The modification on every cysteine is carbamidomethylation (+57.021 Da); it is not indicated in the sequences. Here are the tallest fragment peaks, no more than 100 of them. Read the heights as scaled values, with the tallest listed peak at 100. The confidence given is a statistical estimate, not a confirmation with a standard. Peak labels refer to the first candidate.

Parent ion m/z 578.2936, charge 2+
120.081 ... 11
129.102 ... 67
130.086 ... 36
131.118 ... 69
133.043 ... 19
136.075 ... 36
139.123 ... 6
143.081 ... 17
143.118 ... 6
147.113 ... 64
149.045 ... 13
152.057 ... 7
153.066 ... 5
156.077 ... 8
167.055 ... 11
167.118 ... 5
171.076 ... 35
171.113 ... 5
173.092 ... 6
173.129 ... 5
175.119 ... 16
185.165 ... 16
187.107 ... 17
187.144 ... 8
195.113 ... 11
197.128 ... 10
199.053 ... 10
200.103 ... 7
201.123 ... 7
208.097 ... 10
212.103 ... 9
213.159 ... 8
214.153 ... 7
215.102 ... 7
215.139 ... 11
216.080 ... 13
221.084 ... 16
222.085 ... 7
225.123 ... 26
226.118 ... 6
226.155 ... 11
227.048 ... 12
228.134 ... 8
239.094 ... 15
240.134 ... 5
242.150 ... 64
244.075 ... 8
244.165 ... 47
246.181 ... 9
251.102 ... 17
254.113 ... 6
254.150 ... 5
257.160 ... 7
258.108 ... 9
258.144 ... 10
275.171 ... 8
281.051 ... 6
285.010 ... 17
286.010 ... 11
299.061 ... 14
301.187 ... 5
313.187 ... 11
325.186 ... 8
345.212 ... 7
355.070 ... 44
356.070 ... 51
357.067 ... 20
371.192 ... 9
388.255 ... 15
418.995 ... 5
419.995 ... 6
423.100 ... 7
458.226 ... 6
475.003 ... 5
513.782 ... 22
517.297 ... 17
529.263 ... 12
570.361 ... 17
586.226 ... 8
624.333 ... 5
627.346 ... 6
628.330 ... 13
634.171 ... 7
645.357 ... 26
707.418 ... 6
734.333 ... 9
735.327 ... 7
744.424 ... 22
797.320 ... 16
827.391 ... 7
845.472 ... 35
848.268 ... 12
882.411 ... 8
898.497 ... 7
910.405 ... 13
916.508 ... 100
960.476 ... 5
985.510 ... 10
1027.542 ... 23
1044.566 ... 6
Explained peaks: y1-H2O+ 129.102 | y1-NH3+ 130.086 | Imm-Y 136.075 | a1+ 143.081 | y1+ 147.113 | b1+ 171.076 | y2+ 246.181 | y5+ 570.361 | b4+ 586.226 | y6+ 707.418 | b6+ 797.320 | a7+ 882.411 | b7+ 910.405 | y8+ 985.510
Proposed peptide: (ac)-QYDHPNIVK [fairly high]
Formula: C52H78N14O16 | Monoisotopic mass: 1154.5720 Da | Share of listed intensity explained: 22% | Organism: Homo sapiens | Observed mass: 1154.573 Da | Stretches of unproven order: Y2-D3, P5-N6

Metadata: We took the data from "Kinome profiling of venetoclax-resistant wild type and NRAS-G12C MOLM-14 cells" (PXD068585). The sample was sourced from Homo sapiens. Recorded for this sample: strain: MOLM-14; material: cells; genotype: NRAS G12C; extract: multiplexed kinase inhibitor bead enrichment. The enzyme used for digestion was trypsin. Spectra were acquired by HCD fragmentation; the instrument was Q Exactive HF.